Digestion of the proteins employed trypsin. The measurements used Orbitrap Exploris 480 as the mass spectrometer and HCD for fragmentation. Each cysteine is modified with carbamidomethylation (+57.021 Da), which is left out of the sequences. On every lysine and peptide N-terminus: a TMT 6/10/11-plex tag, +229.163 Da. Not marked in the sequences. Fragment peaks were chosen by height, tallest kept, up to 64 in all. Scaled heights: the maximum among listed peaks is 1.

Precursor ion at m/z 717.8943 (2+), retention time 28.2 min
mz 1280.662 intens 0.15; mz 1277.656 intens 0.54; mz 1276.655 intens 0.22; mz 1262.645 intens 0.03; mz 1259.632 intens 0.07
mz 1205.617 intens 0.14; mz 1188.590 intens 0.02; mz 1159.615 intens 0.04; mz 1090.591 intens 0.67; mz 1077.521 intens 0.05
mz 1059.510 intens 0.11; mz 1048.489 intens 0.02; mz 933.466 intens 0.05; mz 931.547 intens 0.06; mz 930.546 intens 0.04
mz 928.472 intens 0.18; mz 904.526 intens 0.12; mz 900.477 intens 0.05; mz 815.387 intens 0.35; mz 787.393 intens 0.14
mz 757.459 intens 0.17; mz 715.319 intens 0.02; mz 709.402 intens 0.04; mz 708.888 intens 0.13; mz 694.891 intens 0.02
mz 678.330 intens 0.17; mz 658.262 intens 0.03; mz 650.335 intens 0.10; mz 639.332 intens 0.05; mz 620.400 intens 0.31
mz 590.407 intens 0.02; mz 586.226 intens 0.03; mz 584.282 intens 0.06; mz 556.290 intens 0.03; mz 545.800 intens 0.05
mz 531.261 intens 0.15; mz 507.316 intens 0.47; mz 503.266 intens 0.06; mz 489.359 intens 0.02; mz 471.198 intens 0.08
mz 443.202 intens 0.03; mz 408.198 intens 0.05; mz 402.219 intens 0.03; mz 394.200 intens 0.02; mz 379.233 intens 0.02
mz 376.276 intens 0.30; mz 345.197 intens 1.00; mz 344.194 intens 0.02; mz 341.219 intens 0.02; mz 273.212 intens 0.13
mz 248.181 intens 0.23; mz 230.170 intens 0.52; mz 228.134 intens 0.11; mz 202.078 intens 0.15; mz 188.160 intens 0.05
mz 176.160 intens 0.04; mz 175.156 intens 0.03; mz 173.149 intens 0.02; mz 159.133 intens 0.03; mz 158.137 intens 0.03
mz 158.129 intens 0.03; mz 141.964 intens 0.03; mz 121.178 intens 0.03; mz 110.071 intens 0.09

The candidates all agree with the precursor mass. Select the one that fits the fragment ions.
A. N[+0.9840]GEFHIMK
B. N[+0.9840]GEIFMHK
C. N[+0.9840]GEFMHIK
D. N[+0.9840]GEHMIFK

Answer: A, N[+0.9840]GEFHIMK.

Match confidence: 99%
Peak annotations: immonium H 110.071, whole tag 230.170, b1 345.197, y1 376.276, y4++ 379.233, b2 402.219, b5++ 408.198, internal GEFH 471.198, a3 503.266, y2 507.316, b3 531.261, y7++ 545.800, y3 620.400, a4 650.335, b4 678.330, parent-H2O++ 708.888, y4 757.459, a5 787.393, b5 815.387, a6 900.477, y5 904.526, b6 928.472, b7 1059.510, y7 1090.591